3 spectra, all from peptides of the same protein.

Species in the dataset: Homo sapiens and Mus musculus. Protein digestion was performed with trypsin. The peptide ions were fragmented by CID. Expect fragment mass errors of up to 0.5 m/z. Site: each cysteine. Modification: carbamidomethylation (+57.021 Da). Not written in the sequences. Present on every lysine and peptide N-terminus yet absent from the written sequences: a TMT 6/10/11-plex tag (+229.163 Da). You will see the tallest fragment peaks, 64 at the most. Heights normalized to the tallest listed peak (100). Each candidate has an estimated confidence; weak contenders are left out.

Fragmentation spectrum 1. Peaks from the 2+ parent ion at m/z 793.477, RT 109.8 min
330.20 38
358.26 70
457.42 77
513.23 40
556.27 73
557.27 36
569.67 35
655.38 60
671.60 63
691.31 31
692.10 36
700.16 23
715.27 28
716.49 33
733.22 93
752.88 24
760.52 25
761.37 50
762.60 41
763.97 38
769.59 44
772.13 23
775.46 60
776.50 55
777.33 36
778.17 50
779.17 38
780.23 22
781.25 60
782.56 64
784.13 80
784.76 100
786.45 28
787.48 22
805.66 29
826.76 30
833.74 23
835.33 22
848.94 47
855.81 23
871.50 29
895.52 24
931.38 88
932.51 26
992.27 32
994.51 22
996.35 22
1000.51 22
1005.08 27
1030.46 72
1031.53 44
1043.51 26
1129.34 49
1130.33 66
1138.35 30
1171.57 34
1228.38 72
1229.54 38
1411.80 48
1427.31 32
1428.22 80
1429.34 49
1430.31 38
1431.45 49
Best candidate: QVVVSEATIVGVR (confidence 0.99)
Matched peaks: {"784.76": "p-H2O++", "931.38": "y9+", "556.27": "b3+", "1030.46": "y10+", "1228.38": "y12+", "358.26": "b1+ or y7++", "655.38": "b4+", "1129.34": "y11+", "1411.80": "b12+", "1031.53": "y10+ isotope", "1229.54": "y12+ isotope", "330.20": "a1+", "557.27": "b3+ isotope", "871.50": "b6+", "715.27": "y7+", "1043.51": "b8+", "932.51": "y9+ isotope"}

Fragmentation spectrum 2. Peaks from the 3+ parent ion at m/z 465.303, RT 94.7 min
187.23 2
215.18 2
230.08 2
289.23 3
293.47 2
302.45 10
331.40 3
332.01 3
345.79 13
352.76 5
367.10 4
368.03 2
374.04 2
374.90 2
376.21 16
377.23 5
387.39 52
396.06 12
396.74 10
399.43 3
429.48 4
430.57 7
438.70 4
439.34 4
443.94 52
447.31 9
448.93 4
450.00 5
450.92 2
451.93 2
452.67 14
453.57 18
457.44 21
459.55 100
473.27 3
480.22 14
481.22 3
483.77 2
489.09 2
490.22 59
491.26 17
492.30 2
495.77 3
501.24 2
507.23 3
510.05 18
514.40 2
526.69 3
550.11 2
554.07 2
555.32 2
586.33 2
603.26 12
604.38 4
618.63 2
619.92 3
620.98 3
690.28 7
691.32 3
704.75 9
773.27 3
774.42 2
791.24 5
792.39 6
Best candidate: HIPLTINK (confidence 0.99)
Matched peaks: {"459.55": "p-H2O+++", "490.22": "y2+", "443.94": "b6-H2O++", "387.39": "b5-H2O++", "510.05": "b7++", "491.26": "y2+ isotope", "376.21": "y1+", "452.67": "b6++", "480.22": "b2+", "345.79": "b4++", "396.06": "b5++", "603.26": "y3+", "302.45": "y3++", "690.28": "b4+", "352.76": "y4++", "377.23": "y1+ isotope", "604.38": "y3+ isotope", "367.10": "b1+", "481.22": "b2+ isotope", "691.32": "b4+ isotope"}

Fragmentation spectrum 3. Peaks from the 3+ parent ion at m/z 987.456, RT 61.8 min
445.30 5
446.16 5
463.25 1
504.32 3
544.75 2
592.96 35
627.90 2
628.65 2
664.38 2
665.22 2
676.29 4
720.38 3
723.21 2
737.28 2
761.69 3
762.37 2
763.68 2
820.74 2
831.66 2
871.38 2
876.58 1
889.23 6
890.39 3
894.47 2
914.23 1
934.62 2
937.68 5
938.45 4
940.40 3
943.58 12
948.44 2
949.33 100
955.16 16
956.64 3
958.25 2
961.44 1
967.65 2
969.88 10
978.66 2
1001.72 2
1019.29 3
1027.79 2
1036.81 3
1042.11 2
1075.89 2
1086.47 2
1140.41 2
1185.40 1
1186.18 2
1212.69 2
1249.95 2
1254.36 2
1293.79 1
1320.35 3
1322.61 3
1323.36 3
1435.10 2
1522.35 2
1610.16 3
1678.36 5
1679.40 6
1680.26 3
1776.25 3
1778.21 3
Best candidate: SPSQNSQQSFDSSS(ph)PPTPQCQK (confidence 0.90) / SPSQNSQQSFDSS(ph)SPPTPQCQK (confidence 0.05)
Matched peaks for the first candidate: {"592.96": "y8++", "955.16": "p-H3PO4+++", "889.23": "y5+", "445.30": "y5++", "676.29": "y9++", "890.39": "y5+ isotope", "940.40": "b7-H2O+", "1320.35": "b10+", "761.69": "b12++", "504.32": "y2+", "1322.61": "y21++", "894.47": "y13++", "820.74": "y12++", "1522.35": "b12+", "958.25": "b7+", "1086.47": "b8+", "871.38": "y5-H2O+"}

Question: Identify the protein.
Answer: Breakpoint cluster region protein (Bcr, Q6PAJ1, Mus musculus).

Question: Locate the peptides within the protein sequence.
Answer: SPSQNSQQSFDSSSPPTPQCQK (371-392), QVVVSEATIVGVR (398-410), HIPLTINK (893-900).

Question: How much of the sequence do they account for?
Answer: 43/1270 residues (3%).